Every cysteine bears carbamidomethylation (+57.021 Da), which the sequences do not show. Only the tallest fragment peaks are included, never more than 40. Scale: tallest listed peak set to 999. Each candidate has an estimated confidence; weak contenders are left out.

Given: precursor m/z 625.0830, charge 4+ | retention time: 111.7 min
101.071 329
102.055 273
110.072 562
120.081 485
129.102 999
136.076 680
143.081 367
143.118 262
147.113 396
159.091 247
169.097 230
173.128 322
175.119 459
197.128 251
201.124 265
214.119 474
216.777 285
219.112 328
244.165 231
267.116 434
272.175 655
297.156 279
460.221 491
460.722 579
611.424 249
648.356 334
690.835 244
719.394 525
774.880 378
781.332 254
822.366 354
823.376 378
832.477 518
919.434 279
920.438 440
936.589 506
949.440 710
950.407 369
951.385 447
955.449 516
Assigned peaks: 110.07 -> imm. H, 120.08 -> imm. F, 129.10 -> y1-H2O, 147.11 -> y1, 648.36 -> y6, 690.84 -> b14++, 719.39 -> y7, 774.88 -> b16-H2O++, 832.48 -> y8
Proposed peptide: HFNTGPKPNSTAAGVSVIATTALDK
Conf.: tentative, 60%
Could also be: none of these, tentative, 40%

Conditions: The material is from Homo sapiens. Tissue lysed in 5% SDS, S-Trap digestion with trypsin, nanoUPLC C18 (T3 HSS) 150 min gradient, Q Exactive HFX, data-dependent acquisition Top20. Sample conditions: material: brain tissue; clinical group: idiopathic Parkinson's disease. The peptides come from proteins digested with trypsin. Fragmentation mode: HCD.